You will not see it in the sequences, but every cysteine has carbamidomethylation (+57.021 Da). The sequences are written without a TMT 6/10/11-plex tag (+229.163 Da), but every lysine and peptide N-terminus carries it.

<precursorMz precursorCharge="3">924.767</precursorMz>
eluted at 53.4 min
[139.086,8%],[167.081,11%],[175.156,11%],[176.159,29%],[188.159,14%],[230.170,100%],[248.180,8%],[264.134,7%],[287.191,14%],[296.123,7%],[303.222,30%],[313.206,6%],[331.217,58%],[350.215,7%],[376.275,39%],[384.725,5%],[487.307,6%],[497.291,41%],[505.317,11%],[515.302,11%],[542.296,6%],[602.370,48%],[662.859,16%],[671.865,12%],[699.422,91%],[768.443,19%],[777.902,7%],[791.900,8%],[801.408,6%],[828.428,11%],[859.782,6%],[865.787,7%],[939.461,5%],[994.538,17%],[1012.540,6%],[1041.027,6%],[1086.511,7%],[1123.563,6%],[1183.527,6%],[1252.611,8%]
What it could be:
#1 TPS(ph)PKEEDEEPES(ph)PPEK - 0.98
Modifications: phosphorylation on S3 and phosphorylation on S13
Backbone bonds with an ion: 5 of 16
Source protein: Nuclear ubiquitous casein and cyclin-dependent kinase substrate 1 (NUCKS1, Q9H1E3)
Residues: 202-218
Neutral mass: 2771.279 Da
Residues whose order the peaks leave open: P2-S13
Peaks accounted for: intact tag (230.17), y4 (699.42), b1 (331.22), y3 (602.37), b3-H3PO4 (497.29), y1 (376.28), a1 (303.22), y5-H3PO4 (768.44), y7-H3PO4 (994.54), b8-H3PO4²⁺ (662.86), int. PKEED (828.43), y2 (505.32), b10-H3PO4²⁺ (791.90), y4²⁺ (350.22), y2-H2O (487.31), y5-H3PO4²⁺ (384.73)

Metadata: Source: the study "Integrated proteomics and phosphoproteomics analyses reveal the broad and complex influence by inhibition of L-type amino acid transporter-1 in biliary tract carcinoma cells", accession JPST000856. Taxon: Homo sapiens. Sample details: strain: KKU-213; material: biliary tract cancer cells; extract: IMAC phosphopeptide enrichment. enzyme=trypsin. The instrument was Q Exactive.